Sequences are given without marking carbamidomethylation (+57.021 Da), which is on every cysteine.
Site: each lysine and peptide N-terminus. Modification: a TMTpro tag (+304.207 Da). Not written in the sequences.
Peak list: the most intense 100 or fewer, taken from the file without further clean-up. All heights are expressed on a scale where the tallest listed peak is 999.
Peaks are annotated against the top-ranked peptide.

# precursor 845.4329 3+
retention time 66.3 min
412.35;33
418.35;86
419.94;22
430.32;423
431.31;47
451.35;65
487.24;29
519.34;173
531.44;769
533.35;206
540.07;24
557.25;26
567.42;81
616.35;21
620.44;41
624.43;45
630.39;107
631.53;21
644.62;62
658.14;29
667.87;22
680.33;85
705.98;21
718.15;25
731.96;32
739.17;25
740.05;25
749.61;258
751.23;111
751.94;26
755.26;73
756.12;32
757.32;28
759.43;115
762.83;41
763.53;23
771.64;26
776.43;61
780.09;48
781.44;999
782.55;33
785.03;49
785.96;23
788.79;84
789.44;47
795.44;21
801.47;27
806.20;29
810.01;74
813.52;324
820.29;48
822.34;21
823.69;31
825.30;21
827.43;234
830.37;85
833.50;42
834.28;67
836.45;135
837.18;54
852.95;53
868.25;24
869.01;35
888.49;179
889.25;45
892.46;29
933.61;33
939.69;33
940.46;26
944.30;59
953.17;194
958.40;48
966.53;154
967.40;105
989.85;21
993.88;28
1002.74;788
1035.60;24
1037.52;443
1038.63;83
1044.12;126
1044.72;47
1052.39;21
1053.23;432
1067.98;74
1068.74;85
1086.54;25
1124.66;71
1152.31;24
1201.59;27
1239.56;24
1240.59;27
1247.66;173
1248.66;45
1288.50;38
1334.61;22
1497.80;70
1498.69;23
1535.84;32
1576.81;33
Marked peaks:
430.32: y4
531.44: y5
630.39: y6
759.43: y7
830.37: y8
1086.54: y10
1497.80: y14
749.61: y14++
785.03: y15++
892.46: y17++
620.44: b3
966.53: b6
1037.52: b7
519.34: b7++
1247.66: b9
667.87: b10++
1576.81: b12
788.79: b12++
852.95: b13++
888.49: b14++
953.17: b15++
1002.74: b16++
1053.23: b17++
813.52: y8-NH3
1044.12: b17-H2O++
431.31: y4 M+1
631.53: y6 M+1
967.40: b6 M+1
1038.63: b7 M+1
1248.66: b9 M+1
1498.69: y14 M+1
Matches:
1) DSLMSQAPISNQQAEVTPTGR	99%
Chemical formula: C99[13C]7H177N29[15N]2O38S
Calculated monoisotopic mass: 2533.2767 Da
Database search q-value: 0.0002
Precursor neutral mass: 2533.277 Da
Order not shown by the fragments: D1-L3, S5-Q6, P8-I9, P18-R21

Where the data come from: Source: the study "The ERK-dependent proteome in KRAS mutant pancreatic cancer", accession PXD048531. Sample: Homo sapiens. Sample conditions: material: cultured cells; health: pancreatic ductal adenocarcinoma (KRAS mutant); extract: total peptides (global proteome); multiplexed conditions: SCH772984 1 uM vs vehicle (DMSO), 1 h and 24 h; fraction: 16. Peptides were produced with trypsin as the protease. The measurements used Orbitrap Fusion Lumos as the mass spectrometer and CID for fragmentation. Fragment tolerance: 0.5 m/z.